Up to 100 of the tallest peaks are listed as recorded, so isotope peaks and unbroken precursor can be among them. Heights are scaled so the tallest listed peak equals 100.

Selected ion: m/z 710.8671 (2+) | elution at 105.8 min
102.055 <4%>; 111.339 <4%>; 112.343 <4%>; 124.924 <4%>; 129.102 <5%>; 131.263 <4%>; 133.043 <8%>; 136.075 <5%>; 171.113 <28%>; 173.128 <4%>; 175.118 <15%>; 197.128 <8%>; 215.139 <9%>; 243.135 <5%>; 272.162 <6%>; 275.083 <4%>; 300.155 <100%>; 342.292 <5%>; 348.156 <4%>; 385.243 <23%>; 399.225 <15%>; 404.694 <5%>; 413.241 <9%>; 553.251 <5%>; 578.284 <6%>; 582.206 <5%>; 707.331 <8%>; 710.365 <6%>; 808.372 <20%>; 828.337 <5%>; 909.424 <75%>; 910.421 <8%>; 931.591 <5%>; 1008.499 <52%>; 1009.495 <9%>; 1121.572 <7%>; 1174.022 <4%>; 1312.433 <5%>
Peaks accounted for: 102.055 is immonium E; 171.113 is b_2; 175.118 is y_1; 215.139 is int EI-CO; 243.135 is int EI; 272.162 is a_3; 300.155 is b_3; 385.243 is a_4; 399.225 is int GEIV; 404.694 is y_7++; 413.241 is b_4; 578.284 is y_5; 707.331 is y_6; 808.372 is y_7; 909.424 is y_8; 910.421 is y_8 isotope; 1008.499 is y_9; 1009.495 is y_9 isotope; 1121.572 is y_10
Peptide call: IGEIVTTENTSTR, confident
PTMs: none | Molecular formula: C58H101N17O24 | Theoretical neutral mass: 1419.7205 Da | Intensity explained: 82% | Protein: 26S proteasome non-ATPase regulatory subunit 5 (TRIADDRAFT_53315, B3RNW4) | Observed mass: 1419.720 Da

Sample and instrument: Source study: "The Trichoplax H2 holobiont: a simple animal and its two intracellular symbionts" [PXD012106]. Organism of origin: Trichoplax sp. H2. Sample conditions: material: whole animals. Cleaved with trypsin. Recorded with HCD fragmentation (instrument: Q Exactive).